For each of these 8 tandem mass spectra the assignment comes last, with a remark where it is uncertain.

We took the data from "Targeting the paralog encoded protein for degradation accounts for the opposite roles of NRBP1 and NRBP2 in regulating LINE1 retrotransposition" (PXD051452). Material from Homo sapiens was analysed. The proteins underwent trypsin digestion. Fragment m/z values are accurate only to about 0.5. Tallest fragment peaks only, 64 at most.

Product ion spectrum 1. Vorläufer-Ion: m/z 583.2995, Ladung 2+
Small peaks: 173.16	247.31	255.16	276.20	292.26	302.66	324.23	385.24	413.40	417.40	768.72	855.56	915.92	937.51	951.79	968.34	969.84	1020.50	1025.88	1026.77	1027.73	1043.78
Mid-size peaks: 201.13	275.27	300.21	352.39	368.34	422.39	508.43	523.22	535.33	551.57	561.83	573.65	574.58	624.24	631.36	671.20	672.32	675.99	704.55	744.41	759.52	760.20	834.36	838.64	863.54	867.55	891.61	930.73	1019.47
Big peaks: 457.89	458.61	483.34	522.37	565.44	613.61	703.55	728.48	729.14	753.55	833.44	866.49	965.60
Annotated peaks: y8^2 483.34, y6 753.55, y7 866.49, y8 965.60, b3 300.21, b2 201.13, b7 891.61, y5 535.33, y4 422.39, b9 1019.47, y3 275.27, b5 631.36, b6 744.41, y7 M+1 867.55, a7 863.54, b4 413.40, a4 385.24, b9 M+1 1020.50, a2 173.16
Candidate sequences:
- AEVLW(+31.99)LM(+15.99)GAK: very likely, 90%
Monoisotopic mass: 1164.5849 Da | Precursor error: -0.4 ppm | Species: Homo sapiens

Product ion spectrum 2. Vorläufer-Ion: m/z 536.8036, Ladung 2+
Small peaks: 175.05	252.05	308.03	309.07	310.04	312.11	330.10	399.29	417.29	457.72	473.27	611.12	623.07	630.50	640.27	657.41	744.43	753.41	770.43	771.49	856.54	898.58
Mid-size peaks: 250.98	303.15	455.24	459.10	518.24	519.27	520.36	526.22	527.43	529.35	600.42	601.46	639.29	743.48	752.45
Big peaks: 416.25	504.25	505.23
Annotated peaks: y3 416.25, y5 600.42, y4 529.35, b5-18 526.22, b6-18 639.29, y2 303.15, b4-18 455.24, b7-18 752.45, y6 743.48, y5 M+1 601.46, b6-18 M+1 640.27, b4 473.27, b6 657.41, y3 M+1 417.29, b7-18 M+1 753.41, y7 856.54, y3-17 399.29, b3-18 312.11, y6 M+1 744.43, b8 898.58, b7 770.43
Candidate sequences:
- ESLE(+14.02)ALLQR: very likely, 90%
Monoisotopic mass: 1071.5924 Da | Precursor error: +0.2 ppm | Species: Homo sapiens

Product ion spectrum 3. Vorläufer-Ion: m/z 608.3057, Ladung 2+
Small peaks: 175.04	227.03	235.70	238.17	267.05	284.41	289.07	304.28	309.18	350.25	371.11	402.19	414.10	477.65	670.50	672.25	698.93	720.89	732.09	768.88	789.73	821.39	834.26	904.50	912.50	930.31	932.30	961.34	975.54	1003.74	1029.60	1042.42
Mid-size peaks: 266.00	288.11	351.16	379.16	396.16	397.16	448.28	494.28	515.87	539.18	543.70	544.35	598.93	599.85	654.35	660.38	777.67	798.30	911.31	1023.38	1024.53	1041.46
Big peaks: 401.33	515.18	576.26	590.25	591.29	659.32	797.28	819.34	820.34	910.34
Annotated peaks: y5 659.32, y8^2 515.18, y6 819.34, b8-18 910.34, b7-18 797.28, y6 M+1 820.34, y3 401.33, y4 544.35, b9-18 1023.38, y2 288.11, y5 M+1 660.38, b5-18 539.18, b3-18 266.00, b6-18 654.35, y9^2 543.70, b8-18 M+1 911.31, b4-18 379.16, b7-18 M+1 798.30, b9-18 M+1 1024.53, b4 397.16, b9 1041.46, y1 175.04, y3 M+1 402.19, b9 M+1 1042.42, b6 672.25, y8 1029.60
Candidate sequences:
- EGPLC(+57.02)DE(+14.02)LIR: very likely, 90%
Monoisotopic mass: 1214.5965 Da | Precursor error: +0.3 ppm | Species: Homo sapiens

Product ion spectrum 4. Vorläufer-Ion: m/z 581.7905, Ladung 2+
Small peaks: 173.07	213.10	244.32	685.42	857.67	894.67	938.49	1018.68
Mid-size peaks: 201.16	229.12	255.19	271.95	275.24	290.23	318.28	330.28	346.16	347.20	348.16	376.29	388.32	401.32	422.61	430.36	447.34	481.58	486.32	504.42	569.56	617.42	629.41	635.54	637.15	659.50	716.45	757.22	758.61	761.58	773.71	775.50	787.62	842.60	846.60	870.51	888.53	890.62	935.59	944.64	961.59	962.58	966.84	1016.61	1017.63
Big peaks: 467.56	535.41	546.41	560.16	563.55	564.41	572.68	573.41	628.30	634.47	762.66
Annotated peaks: precursor-18^2 572.68, y4 535.41, b5 628.30, y5 634.47, y6 762.66, b6 775.50, y5-17 617.42, b5 M+1 629.41, y3 388.32, b2-18 255.19, b7 888.53, y7 890.62, b8 1016.61, b3 401.32, b7-18 870.51, y2 275.24, y5 M+1 635.54, b8 M+1 1017.63
Candidate sequences:
- (+42.01)-DDQQVFIQK: likely, 80%

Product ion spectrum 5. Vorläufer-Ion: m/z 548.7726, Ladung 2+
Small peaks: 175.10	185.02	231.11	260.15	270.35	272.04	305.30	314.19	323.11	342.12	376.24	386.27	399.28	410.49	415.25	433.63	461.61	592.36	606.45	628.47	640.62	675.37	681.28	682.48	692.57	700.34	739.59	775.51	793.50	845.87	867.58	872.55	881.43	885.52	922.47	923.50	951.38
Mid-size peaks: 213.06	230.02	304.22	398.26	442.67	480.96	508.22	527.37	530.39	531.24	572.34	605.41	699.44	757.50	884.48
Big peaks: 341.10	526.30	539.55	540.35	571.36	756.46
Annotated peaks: y5 571.36, b5 526.30, y7 756.46, precursor-18^2 539.55, b3 341.10, y5 M+1 572.34, b5 M+1 527.37, y7 M+1 757.50, b4 398.26, b5-18 508.22, y8^2 442.67, y6 699.44, b6-18 605.41, y8 884.48, b2 213.06, y2 304.22, y6 M+1 700.34, b3-18 323.11, b8 793.50, y8 M+1 885.52, b9 922.47, b6-18 M+1 606.45, b9 M+1 923.50
Candidate sequences:
- (+26.02)-DAQGQPGLER: very likely, 85%
Monoisotopic mass: 1095.5309 Da | Precursor error: -0.2 ppm | Species: Homo sapiens

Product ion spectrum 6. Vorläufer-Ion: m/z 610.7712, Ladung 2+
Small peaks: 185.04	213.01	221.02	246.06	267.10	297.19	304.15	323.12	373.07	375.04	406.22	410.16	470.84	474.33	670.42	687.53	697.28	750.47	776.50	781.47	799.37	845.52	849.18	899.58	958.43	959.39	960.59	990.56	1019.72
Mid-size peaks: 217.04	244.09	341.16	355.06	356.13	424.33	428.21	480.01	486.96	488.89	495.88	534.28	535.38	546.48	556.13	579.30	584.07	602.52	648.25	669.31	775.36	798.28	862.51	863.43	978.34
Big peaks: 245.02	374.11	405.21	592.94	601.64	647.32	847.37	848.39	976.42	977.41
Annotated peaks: y7 847.37, y8 976.42, b2 245.02, b3 374.11, precursor-18^2 601.64, a2 217.04, y7^2 424.33, y2 244.09, y8^2 488.89, y3 373.07, b3 M+1 375.04, y4 474.33, y8-18 958.43
Candidate sequences:
- TE(+14.02)EPM(+15.99)ETEPK: very likely, 85%
Monoisotopic mass: 1219.5278 Da | Precursor error: +0.0 ppm | Species: Homo sapiens

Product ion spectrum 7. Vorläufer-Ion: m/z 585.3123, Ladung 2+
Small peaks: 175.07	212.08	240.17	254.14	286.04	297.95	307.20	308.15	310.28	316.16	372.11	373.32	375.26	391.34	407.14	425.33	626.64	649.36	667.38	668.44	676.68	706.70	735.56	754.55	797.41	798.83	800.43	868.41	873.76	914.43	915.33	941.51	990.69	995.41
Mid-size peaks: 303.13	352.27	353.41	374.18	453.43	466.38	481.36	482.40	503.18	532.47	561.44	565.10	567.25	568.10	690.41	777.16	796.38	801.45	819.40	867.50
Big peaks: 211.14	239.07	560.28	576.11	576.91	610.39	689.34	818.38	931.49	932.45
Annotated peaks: y8 931.49, precursor-18^2 576.11, y7 818.38, y5 560.28, b2 239.07, y6 689.34, y8 M+1 932.45, b5 610.39, a2 211.14, y7 M+1 819.40, b4 481.36, b3 352.27, y5 M+1 561.44, y6 M+1 690.41, y3 374.18, y8^2 466.38, y4 503.18, y2 303.13, b4 M+1 482.40, b8 867.50, b7 796.38, a4 453.43, b6 667.38, y8-17 914.43, y7-18 800.43, y3 M+1 375.26, b9 995.41, b6-18 649.36, b6 M+1 668.44, b8 M+1 868.41, y8-17 M+1 915.33
Candidate sequences:
- (+26.02)-VLLEEGEAQR: very likely, 85%
Monoisotopic mass: 1168.6088 Da | Precursor error: +1.1 ppm | Species: Homo sapiens

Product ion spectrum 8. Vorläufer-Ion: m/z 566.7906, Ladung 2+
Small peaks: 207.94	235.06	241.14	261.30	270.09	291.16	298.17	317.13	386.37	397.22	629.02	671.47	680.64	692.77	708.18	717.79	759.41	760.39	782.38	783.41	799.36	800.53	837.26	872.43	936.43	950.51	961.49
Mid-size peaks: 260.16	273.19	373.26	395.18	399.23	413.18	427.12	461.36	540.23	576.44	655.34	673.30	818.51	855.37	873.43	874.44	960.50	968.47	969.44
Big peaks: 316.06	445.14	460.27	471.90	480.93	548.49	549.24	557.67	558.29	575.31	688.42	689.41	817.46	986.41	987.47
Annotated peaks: y6 688.42, precursor-18^2 557.67, y8^2 480.93, y7 817.46, y8-18^2 471.90, b9 986.41, y5 575.31, y4 460.27, y6 M+1 689.41, b4 445.14, b9 M+1 987.47, b3 316.06, b9-18 968.47, y5 M+1 576.44, b5-18 540.23, b8 873.43, y7 M+1 818.51, b6 673.30, b4-18 427.12, y2 260.16, y8 960.50, b9-18 M+1 969.44, y3 373.26, b8 M+1 874.44, b8-18 855.37, b6-18 655.34, y4 M+1 461.36, y8 M+1 961.49, b7 760.39, b3-18 298.17, y7-18 799.36, y6-17 671.47
Candidate sequences:
- GDE(+14.02)ELDSLIK: very likely, 90%
Monoisotopic mass: 1131.5659 Da | Precursor error: +0.6 ppm